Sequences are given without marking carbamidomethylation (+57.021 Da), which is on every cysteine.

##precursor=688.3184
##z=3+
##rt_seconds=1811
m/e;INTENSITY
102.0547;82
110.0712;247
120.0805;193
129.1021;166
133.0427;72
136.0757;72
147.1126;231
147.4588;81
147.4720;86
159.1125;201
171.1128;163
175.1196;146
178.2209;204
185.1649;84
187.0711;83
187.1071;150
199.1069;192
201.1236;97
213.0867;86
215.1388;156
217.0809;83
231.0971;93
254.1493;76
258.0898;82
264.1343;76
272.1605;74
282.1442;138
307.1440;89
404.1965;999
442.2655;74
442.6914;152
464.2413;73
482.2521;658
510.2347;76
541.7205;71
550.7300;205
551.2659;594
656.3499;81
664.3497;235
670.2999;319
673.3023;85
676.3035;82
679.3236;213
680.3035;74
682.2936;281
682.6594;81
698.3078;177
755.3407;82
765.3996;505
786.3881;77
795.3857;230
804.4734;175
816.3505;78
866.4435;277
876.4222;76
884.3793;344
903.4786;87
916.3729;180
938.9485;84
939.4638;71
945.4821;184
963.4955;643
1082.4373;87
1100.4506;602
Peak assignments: y1 +K = 147.1126 | y2 +C = 307.1440 | y3 +P = 404.1965 | y4 +F = 551.2659 | y5 +I = 664.3497 | y6 +T = 765.3996 | y7 +T = 866.4435 | y8 +P = 963.4955 | y8++ = 482.2521 | b5 = 510.2347 | b7 +TS = 698.3078 | b8 +G = 755.3407 | b9 +E = 884.3793 | b9++ = 442.6914 | b11 +TD = 1100.4506 | b11++ = 550.7300 | y1-H2O = 129.1021 | y8-H2O = 945.4821 | b7-H2O = 680.3035 | b11-H2O = 1082.4373 | b11-H2O++ = 541.7205 | internal-PT-CO = 171.1128 | internal-GE = 187.0711 | internal-PT = 199.1069 | internal-DP = 213.0867 | internal-TI = 215.1388 | internal-TD = 217.0809 | internal-ET = 231.0971 | internal-PC = 258.0898 | Imm-E = 102.0547 | Imm-H = 110.0712 | Imm-F = 120.0805 | Imm-C(cam) = 133.0427
Peptide: PSHSTTSGETDPTTIFPCK
Match confidence: confident
Explained intensity: 68%
Cleavages seen: 12 of 18
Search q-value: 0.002
Termini: one end was not made by the enzyme
Residues the ladder does not order: P1-T5, T6-S7, T10-D11

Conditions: Sample conditions: run type: standard; material: synthetic tryptic peptide pool. Mass spectrometer: Orbitrap Fusion ETD. Fragmentation method: HCD. The peptides are synthetic standards.